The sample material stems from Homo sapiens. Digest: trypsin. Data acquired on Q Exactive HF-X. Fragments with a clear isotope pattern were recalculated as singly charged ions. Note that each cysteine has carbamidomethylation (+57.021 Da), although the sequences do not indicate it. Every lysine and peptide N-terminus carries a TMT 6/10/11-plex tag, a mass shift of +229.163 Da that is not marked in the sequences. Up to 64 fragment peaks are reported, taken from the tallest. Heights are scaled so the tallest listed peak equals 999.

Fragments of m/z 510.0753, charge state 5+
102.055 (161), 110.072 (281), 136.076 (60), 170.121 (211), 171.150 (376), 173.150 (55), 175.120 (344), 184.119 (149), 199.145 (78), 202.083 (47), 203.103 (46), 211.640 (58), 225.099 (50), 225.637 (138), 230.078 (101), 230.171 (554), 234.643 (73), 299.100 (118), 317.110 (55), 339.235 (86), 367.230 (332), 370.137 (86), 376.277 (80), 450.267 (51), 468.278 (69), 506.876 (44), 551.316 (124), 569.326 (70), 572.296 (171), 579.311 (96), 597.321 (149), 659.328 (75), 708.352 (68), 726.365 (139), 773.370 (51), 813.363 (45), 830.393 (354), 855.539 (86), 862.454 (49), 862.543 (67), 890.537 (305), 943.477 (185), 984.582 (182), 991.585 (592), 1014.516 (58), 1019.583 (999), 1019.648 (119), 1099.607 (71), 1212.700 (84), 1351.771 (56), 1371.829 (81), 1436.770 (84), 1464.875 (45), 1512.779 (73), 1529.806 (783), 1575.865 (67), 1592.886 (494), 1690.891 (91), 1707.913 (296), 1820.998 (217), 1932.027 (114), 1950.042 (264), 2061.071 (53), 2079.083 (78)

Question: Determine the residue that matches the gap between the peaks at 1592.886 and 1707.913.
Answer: The separation is 115.027, consistent with aspartate (D) at residue mass 115.027.

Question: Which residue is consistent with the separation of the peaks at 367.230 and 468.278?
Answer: The gap amounts to 101.048; the matching residue is threonine (T) at residue mass 101.048.

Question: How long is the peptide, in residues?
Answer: Peptide length = 17 residues.

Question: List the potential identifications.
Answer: HTEELDSHLRDEHKVSR
Confidence in the match: 99%

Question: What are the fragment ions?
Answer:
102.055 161 Imm-E
110.072 281 Imm-H
136.076 60 unknown
170.121 211 unknown
171.150 376 unknown
173.150 55 unknown
175.120 344 y1
184.119 149 b1(2+)
199.145 78 unknown
202.083 47 unknown
203.103 46 unknown
211.640 58 unknown
225.099 50 unknown
225.637 138 b2-H2O(2+)
230.078 101 unknown
230.171 554 intact tag
234.643 73 b2(2+)
299.100 118 unknown
317.110 55 unknown
339.235 86 a1
367.230 332 b1
370.137 86 unknown
376.277 80 unknown
450.267 51 b2-H2O
468.278 69 b2
506.876 44 unknown
551.316 124 unknown
569.326 70 a3
572.296 171 unknown
579.311 96 b3-H2O
597.321 149 b3
659.328 75 unknown
708.352 68 b4-H2O
726.365 139 b4
773.370 51 unknown
813.363 45 unknown
830.393 354 unknown
855.539 86 y5
862.454 49 unknown
862.543 67 unknown
890.537 305 unknown
943.477 185 unknown
984.582 182 y6
991.585 592 unknown
1014.516 58 unknown
1019.583 999 unknown
1019.648 119 unknown
1099.607 71 y7
1212.700 84 unknown
1351.771 56 y9-NH3
1371.829 81 unknown
1436.770 84 unknown
1464.875 45 unknown
1512.779 73 unknown
1529.806 783 unknown
1575.865 67 y11-NH3
1592.886 494 y11
1690.891 91 y12-NH3
1707.913 296 y12
1820.998 217 y13
1932.027 114 y14-H2O
1950.042 264 y14
2061.071 53 y15-H2O
2079.083 78 y15

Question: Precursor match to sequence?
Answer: From the calculated m/z, 510.0753, an error of -0.1 ppm follows.

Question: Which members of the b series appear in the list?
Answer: b1, b2, b3 and b4.